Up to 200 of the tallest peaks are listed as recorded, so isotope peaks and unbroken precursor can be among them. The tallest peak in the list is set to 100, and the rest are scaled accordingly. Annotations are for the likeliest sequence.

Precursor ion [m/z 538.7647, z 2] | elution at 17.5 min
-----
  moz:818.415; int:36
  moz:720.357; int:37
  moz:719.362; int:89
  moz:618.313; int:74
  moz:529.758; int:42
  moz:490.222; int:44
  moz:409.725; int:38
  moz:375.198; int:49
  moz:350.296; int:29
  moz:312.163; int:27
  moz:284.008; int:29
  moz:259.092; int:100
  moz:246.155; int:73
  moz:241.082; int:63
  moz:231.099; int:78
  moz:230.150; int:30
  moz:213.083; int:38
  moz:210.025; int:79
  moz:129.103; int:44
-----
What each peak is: 259.09 b2, 719.36 y6, 231.10 a2, 618.31 y5, 246.16 y2, 241.08 b2-H2O, 375.20 y3, 490.22 y4, 529.76 p-H2O++, 409.73 y7++, 230.15 internal TK
Assignment: EEVTKDEAR
Certainty: 99%
Runners-up: n/a
PTMs: none
Elemental formula: C43H73N13O19
Calculated mass: 1075.5146 Da
Error: +0.3 ppm
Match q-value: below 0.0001
Organism: Streptococcus pneumoniae
Neutral mass: 1075.515 Da

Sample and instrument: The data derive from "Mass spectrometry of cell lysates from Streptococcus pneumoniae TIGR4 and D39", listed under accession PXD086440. Species listed for the study: Streptococcus pneumoniae TIGR4 and Streptococcus pneumoniae D39. Enzyme used for proteolysis: trypsin. The peptides were measured on Q Exactive HF.